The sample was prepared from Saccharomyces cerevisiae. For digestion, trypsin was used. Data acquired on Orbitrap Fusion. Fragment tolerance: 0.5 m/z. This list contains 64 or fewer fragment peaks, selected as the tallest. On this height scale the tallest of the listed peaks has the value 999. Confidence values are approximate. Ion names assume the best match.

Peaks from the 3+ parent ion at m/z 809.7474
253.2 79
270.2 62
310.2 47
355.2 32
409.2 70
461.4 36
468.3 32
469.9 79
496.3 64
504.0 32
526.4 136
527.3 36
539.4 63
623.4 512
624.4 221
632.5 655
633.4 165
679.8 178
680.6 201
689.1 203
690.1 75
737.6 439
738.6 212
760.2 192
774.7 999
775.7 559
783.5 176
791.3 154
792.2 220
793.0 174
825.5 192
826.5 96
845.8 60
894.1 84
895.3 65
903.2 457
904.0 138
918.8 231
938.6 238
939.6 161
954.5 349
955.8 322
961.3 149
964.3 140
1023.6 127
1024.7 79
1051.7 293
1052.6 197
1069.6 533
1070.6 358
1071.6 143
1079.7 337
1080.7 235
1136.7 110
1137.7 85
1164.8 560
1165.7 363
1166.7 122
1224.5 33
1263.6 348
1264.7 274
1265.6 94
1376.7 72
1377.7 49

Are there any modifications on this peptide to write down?
Yes, it is modified: carbamidomethylation on H11.

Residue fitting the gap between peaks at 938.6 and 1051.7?
The distance between the peaks is 113.1, which fits the residue mass of leucine or isoleucine (L/I), 113.1.

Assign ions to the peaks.
y3	409.2
y5	623.4
y7	825.5
y8	954.5
y9	1069.6
y10	1263.6
y10^2+	632.5
y11	1376.7
y11^2+	689.1
y18^2+	1079.7
b2	270.2
b4	496.3
b8	938.6
b8^2+	469.9
b9	1051.7
b9^2+	526.4
b10	1164.8
b12^2+	737.6
b15^2+	903.2
b2-NH3	253.2
b13-H2O^2+	793.0
a4	468.3
b11^2+ or y11-H2O^2+	679.8
b15-H2O^2+ or y15-NH3^2+	894.1
y7 isotope	826.5
b8 isotope	939.6
b9 isotope	1052.6
y9 isotope	1070.6
b10 isotope	1165.7
y10 isotope	1264.7
y11 isotope	1377.7

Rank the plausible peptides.
* LRPEQLSNIIH[Carbamidomethyl]DESDTISFR, 90%

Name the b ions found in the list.
b2, b4, b8, b9, b10, b12 and b15.

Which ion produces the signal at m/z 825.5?
The ion y7 gives the peak at m/z 825.5; it corresponds to the last 7 residues (SDTISFR), charge 1+.

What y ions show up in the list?
y3, y5, y7, y8, y9, y10, y11 and y18.